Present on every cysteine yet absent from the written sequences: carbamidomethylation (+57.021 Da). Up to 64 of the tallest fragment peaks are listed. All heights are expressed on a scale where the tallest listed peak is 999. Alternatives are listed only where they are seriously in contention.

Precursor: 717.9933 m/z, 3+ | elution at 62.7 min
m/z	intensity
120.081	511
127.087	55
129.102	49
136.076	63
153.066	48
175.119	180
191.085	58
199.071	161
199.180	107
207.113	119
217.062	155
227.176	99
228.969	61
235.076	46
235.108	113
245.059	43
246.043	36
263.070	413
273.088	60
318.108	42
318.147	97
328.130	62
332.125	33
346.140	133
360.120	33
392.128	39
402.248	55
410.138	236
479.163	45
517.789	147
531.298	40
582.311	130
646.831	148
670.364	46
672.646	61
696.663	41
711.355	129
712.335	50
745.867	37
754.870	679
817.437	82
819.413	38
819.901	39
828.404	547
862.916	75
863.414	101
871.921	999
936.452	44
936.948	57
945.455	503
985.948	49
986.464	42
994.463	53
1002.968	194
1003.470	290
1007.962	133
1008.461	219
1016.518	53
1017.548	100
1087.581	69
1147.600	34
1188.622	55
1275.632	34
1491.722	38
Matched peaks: immonium F = 120.081; y(1) = 175.119; b(2)-CH4SO = 199.071; int(FS-CO) = 207.113; a(2) = 235.076; int(FS) = 235.108; b(2)-H2O = 245.059; b(2) = 263.070; b(3)-CH4SO = 346.140; b(3)-H2O = 392.128; y(3) = 402.248; b(3) = 410.138; b(4)-H2O = 479.163; y(8)++ = 517.789; y(9)++ = 582.311; y(10)++ = 646.831; y(5)-NH3 = 670.364; parent-CH4SO+++ = 696.663; y(11)++ = 711.355; y(12)-H2O++ = 745.867; y(12)++ = 754.870; y(6)-NH3 = 817.437; y(13)++ = 828.404; y(14)-H2O++ = 862.916; y(14)-NH3++ = 863.414; y(14)++ = 871.921; y(15)-H2O++ = 936.452; y(15)-NH3++ = 936.948; y(15)++ = 945.455; y(16)-NH3++ = 994.463; y(16)++ = 1002.968; y(16)++ iso1 = 1003.470; y(8)-NH3 = 1017.548; y(10)-NH3 = 1275.632
Likeliest peptide: M[Oxidation]DFSFSEEESLFRENLR (prob. 99%)
PTMs: oxidation on M1 | Elemental formula: C93H138N24O33S | Bonds covered: 11 of 16 | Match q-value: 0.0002 | Observed mass: 2150.958 Da | Order not shown by the fragments: S10-E14, N15-L16

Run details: Digestion was done with trypsin. Recorded with HCD fragmentation (instrument: Orbitrap Exploris 480).